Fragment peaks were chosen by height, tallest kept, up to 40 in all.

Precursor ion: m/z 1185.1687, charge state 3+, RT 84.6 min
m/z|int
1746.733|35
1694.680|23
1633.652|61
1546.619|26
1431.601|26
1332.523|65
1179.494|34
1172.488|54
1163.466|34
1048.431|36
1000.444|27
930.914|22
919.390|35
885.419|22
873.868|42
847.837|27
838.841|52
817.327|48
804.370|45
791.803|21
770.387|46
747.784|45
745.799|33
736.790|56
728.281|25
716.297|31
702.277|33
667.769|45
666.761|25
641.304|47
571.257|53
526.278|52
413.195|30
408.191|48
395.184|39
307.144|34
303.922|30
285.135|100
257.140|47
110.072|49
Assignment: HFQIDYDEDGNC[+57.0215]SLIISDVC[+57.0215]GDDDAKYTC[+57.0215]K 99%
Elemental formula: C148H221N39O57S3
Theoretical neutral mass: 3552.4756 Da
Mass error: +2.4 ppm
Bond coverage: 23 of 29
Protein: Myosin light chain kinase, smooth muscle (Mylk, Q6PDN3)
Organism: Mus musculus
Measured neutral mass: 3552.484 Da
Order not shown by the fragments: H1-F2, G10-N11, S13-L14, G21-D22, A25-K26, C29-K30
Assignments:
110.072,immonium H
257.140,a2
285.135,b2
307.144,y2
395.184,b3-H2O
408.191,y3
413.195,b3
526.278,b4
571.257,y4
641.304,b5
666.761,y11^2
667.769,b11^2
716.297,y12^2
747.784,b12^2
770.387,y6
804.370,b6
817.327,y14^2
838.841,b14-H2O^2
847.837,b14^2
873.868,y15^2
885.419,y7
919.390,b7
1000.444,y8
1048.431,b8
1163.466,b9
1172.488,y10
1179.494,p-NH3^3
1332.523,y11
1431.601,y12
1546.619,y13
1633.652,y14
1694.680,b14
1746.733,y15

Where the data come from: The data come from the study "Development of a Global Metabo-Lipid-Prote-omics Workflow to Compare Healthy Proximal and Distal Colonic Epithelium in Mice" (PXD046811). The biological material was derived from Mus musculus. Sample details: genotype: wild type; health: healthy. The proteins were cleaved with trypsin. Fragmentation: HCD; instrument: Q Exactive HF-X.